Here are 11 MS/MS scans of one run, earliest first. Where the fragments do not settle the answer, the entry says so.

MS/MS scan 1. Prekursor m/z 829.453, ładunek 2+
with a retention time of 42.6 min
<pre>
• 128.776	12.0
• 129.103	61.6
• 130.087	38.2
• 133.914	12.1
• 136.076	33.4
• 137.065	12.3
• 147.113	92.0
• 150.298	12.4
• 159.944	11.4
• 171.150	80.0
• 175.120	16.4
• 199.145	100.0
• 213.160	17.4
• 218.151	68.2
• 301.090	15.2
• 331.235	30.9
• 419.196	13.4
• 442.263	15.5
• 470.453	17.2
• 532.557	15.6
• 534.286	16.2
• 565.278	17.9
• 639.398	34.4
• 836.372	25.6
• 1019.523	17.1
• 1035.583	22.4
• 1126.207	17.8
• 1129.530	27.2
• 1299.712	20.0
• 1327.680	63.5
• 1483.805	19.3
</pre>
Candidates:
#1 VVVGQRPGGANYELAK | 0.90
Peak labels: 129.103 -> y_1-H2O, 130.087 -> y_1-NH3, 136.076 -> immonium Y, 147.113 -> y_1, 171.150 -> a_2, 199.145 -> b_2, 218.151 -> y_2, 331.235 -> y_3, 442.263 -> y_4-H2O, 639.398 -> b_6, 1019.523 -> y_10, 1035.583 -> b_11, 1327.680 -> b_13

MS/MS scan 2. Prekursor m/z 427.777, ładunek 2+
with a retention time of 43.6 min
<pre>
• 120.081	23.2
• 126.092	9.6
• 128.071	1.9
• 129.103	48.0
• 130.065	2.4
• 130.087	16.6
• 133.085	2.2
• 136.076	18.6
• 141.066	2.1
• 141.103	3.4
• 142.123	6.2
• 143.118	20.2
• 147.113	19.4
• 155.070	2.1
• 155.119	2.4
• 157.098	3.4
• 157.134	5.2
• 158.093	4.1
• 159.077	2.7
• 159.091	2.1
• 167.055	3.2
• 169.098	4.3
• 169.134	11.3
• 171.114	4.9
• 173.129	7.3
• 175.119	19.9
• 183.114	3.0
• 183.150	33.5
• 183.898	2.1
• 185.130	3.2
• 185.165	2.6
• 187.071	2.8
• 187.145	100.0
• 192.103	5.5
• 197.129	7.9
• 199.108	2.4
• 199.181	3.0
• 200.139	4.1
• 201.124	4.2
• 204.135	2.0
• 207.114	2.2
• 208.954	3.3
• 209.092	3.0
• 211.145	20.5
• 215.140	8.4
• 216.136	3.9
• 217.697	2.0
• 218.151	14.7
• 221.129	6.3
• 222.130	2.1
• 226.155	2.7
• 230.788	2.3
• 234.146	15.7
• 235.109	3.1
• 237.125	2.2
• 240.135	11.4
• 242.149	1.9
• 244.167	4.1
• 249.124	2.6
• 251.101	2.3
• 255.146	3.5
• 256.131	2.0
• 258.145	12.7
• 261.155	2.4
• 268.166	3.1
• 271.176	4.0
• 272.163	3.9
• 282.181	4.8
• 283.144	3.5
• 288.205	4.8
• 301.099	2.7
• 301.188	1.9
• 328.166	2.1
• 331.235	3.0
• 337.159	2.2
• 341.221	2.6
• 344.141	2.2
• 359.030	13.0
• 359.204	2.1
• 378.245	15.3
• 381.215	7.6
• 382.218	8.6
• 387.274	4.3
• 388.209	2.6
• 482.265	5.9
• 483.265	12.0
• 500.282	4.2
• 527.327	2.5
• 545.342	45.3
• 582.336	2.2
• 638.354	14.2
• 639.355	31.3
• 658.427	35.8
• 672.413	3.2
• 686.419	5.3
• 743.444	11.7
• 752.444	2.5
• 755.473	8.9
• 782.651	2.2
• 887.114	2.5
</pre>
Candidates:
#1 VPLGTVIR | 0.90
Peak labels: 158.093 -> y_1-NH3, 169.134 -> a_2, 175.119 -> y_1, 197.129 -> b_2, 271.176 -> y_2-NH3, 288.205 -> y_2, 378.245 -> y_7 2+, 387.274 -> y_3, 527.327 -> y_5-H2O, 545.342 -> y_5, 658.427 -> y_6, 755.473 -> y_7

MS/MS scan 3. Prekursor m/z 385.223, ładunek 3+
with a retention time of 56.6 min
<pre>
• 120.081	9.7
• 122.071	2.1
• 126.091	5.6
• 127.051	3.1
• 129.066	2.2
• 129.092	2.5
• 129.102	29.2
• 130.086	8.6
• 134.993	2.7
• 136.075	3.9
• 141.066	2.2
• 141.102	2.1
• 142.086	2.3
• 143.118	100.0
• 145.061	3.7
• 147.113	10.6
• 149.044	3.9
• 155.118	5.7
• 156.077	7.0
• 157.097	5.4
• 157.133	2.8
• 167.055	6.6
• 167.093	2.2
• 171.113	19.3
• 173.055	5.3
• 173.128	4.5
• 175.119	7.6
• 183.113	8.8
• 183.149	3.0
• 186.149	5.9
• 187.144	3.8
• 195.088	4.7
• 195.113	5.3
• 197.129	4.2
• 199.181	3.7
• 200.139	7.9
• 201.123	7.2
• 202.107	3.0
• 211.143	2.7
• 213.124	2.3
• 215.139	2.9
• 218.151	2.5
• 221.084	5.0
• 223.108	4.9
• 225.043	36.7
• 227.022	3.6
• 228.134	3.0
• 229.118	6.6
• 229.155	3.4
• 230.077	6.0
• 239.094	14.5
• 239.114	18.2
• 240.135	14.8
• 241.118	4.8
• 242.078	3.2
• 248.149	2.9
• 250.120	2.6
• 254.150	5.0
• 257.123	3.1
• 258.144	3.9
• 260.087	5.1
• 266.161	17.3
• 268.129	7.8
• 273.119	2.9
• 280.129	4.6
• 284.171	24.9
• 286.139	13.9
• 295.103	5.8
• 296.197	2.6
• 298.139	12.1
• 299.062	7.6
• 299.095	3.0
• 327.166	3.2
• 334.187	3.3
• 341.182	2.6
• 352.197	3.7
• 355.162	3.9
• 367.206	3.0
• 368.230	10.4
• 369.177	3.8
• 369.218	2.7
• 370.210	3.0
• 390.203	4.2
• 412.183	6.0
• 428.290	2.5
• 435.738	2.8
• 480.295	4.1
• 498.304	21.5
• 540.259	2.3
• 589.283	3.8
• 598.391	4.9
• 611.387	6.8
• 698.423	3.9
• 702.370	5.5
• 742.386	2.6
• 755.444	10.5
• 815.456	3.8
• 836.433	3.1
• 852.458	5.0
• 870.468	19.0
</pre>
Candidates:
#1 IGIDGSILTHK | 0.99
Peak labels: 129.102 -> y_1-H2O, 130.086 -> y_1-NH3, 143.118 -> a_2, 147.113 -> y_1, 171.113 -> b_2, 240.135 -> int. GSI-H2O, 242.078 -> int. DGS-H2O, 258.144 -> int. GSI, 260.087 -> int. DGS, 266.161 -> y_2-H2O, 284.171 -> y_2, 286.139 -> int. GID, 334.187 -> int. LTH-H2O, 352.197 -> int. LTH, 367.206 -> y_3-H2O, 369.218 -> y_7-H2O 2+, 435.738 -> y_8 2+, 480.295 -> y_4-H2O, 498.304 -> y_4, 611.387 -> y_5, 698.423 -> y_6, 755.444 -> y_7, 852.458 -> y_8-H2O, 870.468 -> y_8

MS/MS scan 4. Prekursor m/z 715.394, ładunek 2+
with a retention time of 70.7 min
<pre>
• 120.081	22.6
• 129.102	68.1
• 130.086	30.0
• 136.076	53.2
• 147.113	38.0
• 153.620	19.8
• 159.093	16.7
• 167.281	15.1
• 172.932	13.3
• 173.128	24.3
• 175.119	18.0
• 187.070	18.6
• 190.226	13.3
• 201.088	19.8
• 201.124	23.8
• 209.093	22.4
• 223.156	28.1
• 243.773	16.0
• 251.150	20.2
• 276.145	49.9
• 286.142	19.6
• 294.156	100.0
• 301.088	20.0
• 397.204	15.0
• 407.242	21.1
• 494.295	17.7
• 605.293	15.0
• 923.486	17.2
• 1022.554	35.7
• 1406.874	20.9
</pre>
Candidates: unassigned

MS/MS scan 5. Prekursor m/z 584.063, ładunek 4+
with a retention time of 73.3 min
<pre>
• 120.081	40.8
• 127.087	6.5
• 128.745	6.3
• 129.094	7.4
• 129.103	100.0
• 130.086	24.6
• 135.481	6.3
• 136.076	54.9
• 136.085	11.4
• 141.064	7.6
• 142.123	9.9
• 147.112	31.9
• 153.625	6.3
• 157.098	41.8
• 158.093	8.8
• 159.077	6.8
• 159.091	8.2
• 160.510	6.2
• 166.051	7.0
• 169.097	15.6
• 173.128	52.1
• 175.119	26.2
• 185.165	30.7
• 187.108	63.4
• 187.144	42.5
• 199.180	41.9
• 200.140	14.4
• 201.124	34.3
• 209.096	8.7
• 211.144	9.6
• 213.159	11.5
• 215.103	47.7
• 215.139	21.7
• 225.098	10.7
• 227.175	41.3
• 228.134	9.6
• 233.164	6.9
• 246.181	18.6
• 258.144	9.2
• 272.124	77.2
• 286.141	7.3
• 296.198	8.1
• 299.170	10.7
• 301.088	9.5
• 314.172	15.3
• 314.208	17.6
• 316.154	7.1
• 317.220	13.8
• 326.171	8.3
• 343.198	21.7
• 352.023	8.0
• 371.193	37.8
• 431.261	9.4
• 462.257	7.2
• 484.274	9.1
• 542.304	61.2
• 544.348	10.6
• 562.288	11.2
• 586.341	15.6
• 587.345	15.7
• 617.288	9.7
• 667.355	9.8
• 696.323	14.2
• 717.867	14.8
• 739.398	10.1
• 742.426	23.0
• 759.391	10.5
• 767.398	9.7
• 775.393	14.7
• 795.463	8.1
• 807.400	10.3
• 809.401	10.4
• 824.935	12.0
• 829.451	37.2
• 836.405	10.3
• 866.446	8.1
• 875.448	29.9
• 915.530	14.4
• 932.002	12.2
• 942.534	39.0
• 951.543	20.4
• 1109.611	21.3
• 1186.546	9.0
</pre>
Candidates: unknown

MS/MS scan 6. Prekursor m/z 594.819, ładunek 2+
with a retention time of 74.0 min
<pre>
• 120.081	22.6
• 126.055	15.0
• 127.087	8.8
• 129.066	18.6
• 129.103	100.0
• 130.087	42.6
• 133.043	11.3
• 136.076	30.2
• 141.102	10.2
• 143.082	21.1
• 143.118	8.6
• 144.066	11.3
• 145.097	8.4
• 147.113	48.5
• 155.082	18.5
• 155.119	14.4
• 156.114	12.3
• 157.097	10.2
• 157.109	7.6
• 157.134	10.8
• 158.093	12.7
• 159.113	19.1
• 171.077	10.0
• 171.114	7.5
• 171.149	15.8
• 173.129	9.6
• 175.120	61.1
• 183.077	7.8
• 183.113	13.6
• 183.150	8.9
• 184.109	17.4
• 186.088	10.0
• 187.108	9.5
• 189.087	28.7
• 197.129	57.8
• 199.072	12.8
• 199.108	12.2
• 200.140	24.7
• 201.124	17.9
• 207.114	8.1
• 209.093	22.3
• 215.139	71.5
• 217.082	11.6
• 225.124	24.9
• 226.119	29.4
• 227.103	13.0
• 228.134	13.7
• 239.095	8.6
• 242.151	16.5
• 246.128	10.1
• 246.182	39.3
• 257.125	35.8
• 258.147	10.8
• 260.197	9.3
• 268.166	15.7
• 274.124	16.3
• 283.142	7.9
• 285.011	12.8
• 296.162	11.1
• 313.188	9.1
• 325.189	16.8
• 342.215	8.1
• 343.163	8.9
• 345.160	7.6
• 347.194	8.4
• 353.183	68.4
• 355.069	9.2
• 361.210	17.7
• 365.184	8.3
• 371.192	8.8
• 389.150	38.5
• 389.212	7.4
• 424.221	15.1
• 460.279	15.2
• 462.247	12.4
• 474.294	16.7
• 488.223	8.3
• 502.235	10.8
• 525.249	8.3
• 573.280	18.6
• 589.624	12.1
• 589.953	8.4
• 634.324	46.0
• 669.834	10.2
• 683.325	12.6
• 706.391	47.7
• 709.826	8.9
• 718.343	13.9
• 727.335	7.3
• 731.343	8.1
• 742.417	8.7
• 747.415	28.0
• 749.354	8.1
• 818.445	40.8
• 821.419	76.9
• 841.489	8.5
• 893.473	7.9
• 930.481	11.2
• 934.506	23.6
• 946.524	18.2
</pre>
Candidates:
#1 ELQALC[+57.0215]LDVK | 0.99
Peak labels: 129.103 -> y_1-H2O, 130.087 -> y_1-NH3, 133.043 -> immonium C(cam), 147.113 -> y_1, 215.139 -> a_2, 225.124 -> b_2-H2O, 246.182 -> y_2, 313.188 -> int. LQA, 345.160 -> int. ALC[+57.0215], 353.183 -> b_3-H2O, 361.210 -> y_3, 371.192 -> b_3, 389.150 -> int. C[+57.0215]LD, 424.221 -> b_4-H2O, 474.294 -> y_4, 502.235 -> int. LC[+57.0215]LD, 634.324 -> y_5, 747.415 -> y_6, 818.445 -> y_7

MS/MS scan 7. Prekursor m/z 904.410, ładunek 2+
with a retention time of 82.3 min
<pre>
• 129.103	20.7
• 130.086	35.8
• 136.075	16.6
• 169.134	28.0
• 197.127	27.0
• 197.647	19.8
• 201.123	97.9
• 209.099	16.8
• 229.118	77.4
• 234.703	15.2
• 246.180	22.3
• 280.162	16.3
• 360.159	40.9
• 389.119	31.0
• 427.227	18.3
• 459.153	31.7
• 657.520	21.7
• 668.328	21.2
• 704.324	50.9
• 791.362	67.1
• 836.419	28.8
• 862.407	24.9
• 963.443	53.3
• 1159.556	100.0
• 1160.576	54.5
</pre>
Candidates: unidentified

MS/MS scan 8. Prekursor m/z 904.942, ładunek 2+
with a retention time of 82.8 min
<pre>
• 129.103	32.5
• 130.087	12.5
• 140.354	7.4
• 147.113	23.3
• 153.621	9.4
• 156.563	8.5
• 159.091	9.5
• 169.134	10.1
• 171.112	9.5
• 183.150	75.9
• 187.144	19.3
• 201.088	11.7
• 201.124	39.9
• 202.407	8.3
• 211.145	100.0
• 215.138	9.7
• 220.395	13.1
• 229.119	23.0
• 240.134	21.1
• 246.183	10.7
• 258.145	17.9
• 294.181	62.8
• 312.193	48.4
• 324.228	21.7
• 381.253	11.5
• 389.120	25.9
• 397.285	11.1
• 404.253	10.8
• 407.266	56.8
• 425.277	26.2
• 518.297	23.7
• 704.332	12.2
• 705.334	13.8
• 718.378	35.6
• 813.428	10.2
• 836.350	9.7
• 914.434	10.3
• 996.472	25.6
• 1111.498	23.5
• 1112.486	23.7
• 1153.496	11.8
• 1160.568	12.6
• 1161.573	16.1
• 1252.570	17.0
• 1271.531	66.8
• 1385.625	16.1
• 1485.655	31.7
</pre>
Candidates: unknown

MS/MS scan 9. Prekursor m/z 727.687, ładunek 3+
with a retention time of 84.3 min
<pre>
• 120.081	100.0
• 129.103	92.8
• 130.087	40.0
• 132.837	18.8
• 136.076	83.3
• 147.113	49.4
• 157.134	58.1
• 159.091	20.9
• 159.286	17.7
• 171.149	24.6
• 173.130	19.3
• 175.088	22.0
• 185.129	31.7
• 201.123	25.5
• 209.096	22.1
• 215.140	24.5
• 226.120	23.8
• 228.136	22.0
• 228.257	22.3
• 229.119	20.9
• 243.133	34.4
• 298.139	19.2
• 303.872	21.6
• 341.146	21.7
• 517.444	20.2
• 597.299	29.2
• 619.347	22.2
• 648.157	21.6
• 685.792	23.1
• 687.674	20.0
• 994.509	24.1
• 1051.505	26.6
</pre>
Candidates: not identified

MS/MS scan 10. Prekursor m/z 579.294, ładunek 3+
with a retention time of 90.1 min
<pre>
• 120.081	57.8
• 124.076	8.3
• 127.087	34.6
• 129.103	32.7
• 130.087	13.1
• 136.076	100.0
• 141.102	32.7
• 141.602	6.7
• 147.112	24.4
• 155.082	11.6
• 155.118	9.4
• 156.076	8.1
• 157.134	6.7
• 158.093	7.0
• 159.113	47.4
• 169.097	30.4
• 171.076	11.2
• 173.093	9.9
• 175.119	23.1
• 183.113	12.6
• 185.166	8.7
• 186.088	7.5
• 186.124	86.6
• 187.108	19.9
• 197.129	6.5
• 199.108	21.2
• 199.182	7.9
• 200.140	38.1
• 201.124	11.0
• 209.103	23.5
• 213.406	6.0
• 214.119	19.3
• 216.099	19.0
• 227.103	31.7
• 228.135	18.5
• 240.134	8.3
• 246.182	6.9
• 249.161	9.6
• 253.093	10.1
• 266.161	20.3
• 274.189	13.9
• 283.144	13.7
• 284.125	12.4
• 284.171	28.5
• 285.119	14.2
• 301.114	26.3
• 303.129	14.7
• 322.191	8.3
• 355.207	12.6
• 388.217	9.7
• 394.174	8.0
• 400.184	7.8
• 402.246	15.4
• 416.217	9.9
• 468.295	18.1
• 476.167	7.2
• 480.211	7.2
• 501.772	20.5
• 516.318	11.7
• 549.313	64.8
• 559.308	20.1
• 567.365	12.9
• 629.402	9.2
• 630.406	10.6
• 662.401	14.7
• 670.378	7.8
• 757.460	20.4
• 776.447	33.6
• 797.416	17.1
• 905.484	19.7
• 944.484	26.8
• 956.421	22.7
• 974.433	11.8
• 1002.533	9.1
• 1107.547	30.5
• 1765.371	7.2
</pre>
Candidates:
#1 NVSTNIYFDDVLAHK | 0.99
Peak labels: 120.081 -> immonium F, 129.103 -> y_1-H2O, 130.087 -> y_1-NH3, 136.076 -> immonium Y, 147.112 -> y_1, 186.124 -> a_2, 214.119 -> b_2, 266.161 -> y_2-H2O, 283.144 -> b_3-H2O, 284.125 -> b_3-NH3, 284.171 -> y_2, 285.119 -> int. STN-H2O, 303.129 -> int. STN, 355.207 -> y_3, 416.217 -> int. STNI, 468.295 -> y_4, 567.365 -> y_5, 797.416 -> y_7, 944.484 -> y_8, 1107.547 -> y_9

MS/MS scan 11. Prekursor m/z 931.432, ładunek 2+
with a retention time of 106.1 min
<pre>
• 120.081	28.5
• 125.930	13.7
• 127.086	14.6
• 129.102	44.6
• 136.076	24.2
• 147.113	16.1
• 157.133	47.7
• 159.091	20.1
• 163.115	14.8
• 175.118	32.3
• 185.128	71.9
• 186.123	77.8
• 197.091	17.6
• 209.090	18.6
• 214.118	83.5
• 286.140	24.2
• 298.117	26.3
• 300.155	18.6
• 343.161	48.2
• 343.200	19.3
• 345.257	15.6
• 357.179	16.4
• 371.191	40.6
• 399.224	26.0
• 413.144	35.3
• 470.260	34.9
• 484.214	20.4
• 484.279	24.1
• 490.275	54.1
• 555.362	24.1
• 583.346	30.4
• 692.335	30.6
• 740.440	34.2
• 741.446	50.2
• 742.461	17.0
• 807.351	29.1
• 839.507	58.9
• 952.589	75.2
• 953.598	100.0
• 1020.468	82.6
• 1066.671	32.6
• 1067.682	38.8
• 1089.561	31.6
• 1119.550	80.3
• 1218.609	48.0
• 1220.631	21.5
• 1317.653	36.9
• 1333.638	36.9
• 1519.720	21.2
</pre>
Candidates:
#1 NVEWDVVNVDSDFAPR | 0.90
Peak labels: 120.081 -> immonium F, 159.091 -> immonium W, 175.118 -> y_1, 186.123 -> a_2, 197.091 -> b_2-NH3, 214.118 -> b_2, 343.161 -> b_3, 490.275 -> y_4, 692.335 -> y_6, 1020.468 -> y_9, 1119.550 -> y_10, 1218.609 -> y_11, 1333.638 -> y_12, 1519.720 -> y_13

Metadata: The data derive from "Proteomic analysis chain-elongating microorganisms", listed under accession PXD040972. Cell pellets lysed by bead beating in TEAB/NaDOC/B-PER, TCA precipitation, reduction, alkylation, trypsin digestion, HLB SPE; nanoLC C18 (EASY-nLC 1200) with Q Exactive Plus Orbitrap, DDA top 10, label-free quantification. Conditions of this sample: organism: Clostridium kluyveri-dominated enrichment culture; material: cell pellet; medium: mineral medium. The digestion used trypsin. Fragmentation was done with HCD.